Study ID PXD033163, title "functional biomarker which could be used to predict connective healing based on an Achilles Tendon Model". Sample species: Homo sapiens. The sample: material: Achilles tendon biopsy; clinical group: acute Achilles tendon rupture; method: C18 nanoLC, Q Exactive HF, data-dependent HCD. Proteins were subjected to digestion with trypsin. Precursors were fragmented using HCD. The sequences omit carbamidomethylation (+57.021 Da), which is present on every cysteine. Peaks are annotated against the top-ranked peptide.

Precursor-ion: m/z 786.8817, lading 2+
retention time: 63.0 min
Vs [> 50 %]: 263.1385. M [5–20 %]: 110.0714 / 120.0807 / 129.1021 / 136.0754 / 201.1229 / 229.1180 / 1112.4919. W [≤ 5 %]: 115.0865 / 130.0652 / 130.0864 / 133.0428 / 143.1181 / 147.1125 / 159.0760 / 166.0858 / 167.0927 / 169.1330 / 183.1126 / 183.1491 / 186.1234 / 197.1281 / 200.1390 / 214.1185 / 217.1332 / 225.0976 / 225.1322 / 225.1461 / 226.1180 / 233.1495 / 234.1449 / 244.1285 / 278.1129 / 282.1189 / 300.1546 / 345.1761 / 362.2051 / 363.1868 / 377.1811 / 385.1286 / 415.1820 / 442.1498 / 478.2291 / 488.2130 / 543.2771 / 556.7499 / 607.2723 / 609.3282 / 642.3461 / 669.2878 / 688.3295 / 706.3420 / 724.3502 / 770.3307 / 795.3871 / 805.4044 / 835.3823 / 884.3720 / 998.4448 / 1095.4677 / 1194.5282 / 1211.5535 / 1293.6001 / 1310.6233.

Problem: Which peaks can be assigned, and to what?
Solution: {"immonium F": 120.0807, "immonium Y": 136.0754, "y1": 166.0858, "internal-VP-CO": 169.1330, "internal-NV-CO": 186.1234, "internal-VP": 197.1281, "a2": 201.1229, "internal-NV": 214.1185, "b2": 229.1180, "internal-DK": 244.1285, "y2": 263.1385, "internal-YN": 278.1129, "b3": 300.1546, "y3": 362.2051, "internal-YNV": 377.1811, "b4": 415.1820, "internal-ADKY": 478.2291, "b5": 543.2771, "b9²⁺": 556.7499, "b6-H2O": 688.3295, "b6": 706.3420, "b7": 835.3823, "b8": 998.4448, "b9-NH3": 1095.4677, "b9": 1112.4919, "b10-NH3": 1194.5282, "b10": 1211.5535, "b11-NH3": 1293.6001, "b11": 1310.6233}

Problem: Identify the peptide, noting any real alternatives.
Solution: VEADKYEYNVVPF
Estimated probability: 99%
Next best: none close

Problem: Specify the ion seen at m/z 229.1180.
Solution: Ion: b2. m/z: 229.1180. Corresponds to the first 2 residues (VE), charge 1+.